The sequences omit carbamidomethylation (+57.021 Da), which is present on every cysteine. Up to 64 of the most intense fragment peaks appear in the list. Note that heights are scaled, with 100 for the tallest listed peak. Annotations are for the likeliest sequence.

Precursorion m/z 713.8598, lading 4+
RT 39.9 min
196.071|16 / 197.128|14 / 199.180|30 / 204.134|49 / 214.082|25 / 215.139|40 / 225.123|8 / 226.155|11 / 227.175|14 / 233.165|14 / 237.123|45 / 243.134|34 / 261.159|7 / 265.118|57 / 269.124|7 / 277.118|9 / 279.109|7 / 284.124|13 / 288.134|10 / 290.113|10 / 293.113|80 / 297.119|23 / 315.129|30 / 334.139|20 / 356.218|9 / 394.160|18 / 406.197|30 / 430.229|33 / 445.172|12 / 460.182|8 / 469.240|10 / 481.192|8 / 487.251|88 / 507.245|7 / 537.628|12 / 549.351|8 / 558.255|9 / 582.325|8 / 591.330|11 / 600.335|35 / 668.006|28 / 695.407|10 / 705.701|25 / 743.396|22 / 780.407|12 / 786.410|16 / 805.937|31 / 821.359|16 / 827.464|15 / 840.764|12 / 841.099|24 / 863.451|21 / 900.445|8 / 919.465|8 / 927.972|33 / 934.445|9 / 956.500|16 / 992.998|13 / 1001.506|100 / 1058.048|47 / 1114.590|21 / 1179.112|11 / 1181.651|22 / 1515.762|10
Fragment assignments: y2 +GK 204.134, y4 +PE 430.229, y5 +G 487.251, y6 +L 600.335, y8 +NL 827.464, y9 +E 956.500, y11 +PK 1181.651, y11++ 591.330, y14++ +CRI 805.937, y14+++ 537.628, y15++ +D 863.451, y16++ +E 927.972, y17++ +F 1001.506, y17+++ 668.006, y18++ +I 1058.048, y18+++ 705.701, y19++ +L 1114.590, y19+++ 743.396, y20++ +E 1179.112, y20+++ 786.410, y5-H2O 469.240, y6-H2O 582.325, y7-H2O 695.407, y16-NH3++ 919.465, y17-NH3++ 992.998, b3-H2O 214.082, b4-H2O 315.129, internal-LI-CO 199.180, internal-EL-CO 215.139, internal-EL-H2O 225.123, internal-PK 226.155, internal-LI 227.175, internal-IF-CO 233.165, internal-TY-CO 237.123, internal-EL 243.134, internal-IF 261.159, internal-TY 265.118, internal-FE 277.118, internal-GPE 284.124, internal-YE 293.113, internal-ELI 356.218, internal-TYE 394.160, internal-YEL 406.197, internal-STYE 481.192, internal-TYEL 507.245
Ranked matches:
- GSSTYELIFEDCRIPKENLLGPEGK (very high)
Modifications: only the fixed ones
Elemental formula: C125H198N32O42S
Theoretical neutral mass: 2851.4062 Da
Share of listed intensity explained: 83%
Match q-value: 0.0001
From protein: Acyl-CoA dehydrogenase, C-terminal domain protein (bcd, C7G575)
Taxon: Roseburia intestinalis
Observed mass: 2851.410 Da
Order not shown by the fragments: G1-Y5, C12-I14, P15-K16, N18-L19, P22-E23, G24-K25

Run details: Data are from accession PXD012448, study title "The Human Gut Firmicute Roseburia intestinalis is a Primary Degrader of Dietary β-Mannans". The specimen is from Roseburia intestinalis L1-82. Conditions of this sample: strain: L1-82; genome: PRJNA30005; medium: YCFA with 0.5% glucose; time: mid-exponential phase. Digestion of the proteins employed trypsin. Mass spectrometer: Q Exactive. Fragmentation method: HCD.